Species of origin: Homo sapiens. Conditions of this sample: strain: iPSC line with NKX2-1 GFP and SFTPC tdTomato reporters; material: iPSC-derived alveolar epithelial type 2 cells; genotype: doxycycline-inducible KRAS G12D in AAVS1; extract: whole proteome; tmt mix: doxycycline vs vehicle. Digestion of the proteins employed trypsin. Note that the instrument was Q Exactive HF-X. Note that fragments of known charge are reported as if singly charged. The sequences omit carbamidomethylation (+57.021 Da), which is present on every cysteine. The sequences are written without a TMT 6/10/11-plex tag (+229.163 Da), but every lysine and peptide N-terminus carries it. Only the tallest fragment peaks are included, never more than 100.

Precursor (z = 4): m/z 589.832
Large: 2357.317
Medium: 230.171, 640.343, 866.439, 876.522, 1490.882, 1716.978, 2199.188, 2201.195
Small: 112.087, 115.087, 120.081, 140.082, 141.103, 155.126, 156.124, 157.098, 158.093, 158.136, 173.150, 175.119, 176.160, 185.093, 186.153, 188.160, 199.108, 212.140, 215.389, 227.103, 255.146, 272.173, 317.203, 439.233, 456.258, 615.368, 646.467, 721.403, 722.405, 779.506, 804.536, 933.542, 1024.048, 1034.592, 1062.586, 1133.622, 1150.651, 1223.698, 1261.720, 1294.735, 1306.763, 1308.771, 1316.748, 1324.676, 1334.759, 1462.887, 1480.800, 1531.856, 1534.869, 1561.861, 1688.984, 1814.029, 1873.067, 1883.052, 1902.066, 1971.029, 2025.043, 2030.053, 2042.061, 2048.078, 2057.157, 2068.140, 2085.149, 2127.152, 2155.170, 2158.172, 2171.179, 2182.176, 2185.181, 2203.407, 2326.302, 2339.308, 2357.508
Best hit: SKSDGEAKPEPSPSPR
Estimated confidence: almost certain
Formula: C93[13C]12H173N24[15N]3O33
Calculated mass: 2355.3003 Da
Matched intensity: 39%
Bonds covered: 11 of 15
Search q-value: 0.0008
Protein match: DNA (cytosine-5)-methyltransferase 1 (DNMT1, P26358)
Protein positions: 141-156
Species: Homo sapiens
Identified fragments: 175.119 = y1, 272.173 = y2, 456.258 = y4, 640.343 = y6, 866.439 = y8, 1223.698 = y9, 1294.735 = y10, 1480.800 = y12, 317.203 = b1, 876.522 = b4, 933.542 = b5, 1062.586 = b6, 1133.622 = b7, 1490.882 = b8, 1716.978 = b10, 1814.029 = b11, 2085.149 = b14, 158.093 = y1-NH3, 255.146 = y2-NH3, 439.233 = y4-NH3, 1883.052 = b12-H2O, 646.467 = a2, 1034.592 = a6, 1462.887 = a8, 1688.984 = a10, 2057.157 = a14, 615.368 = int GEAK, 112.087 = imm R-NH3, 230.171 = tag ion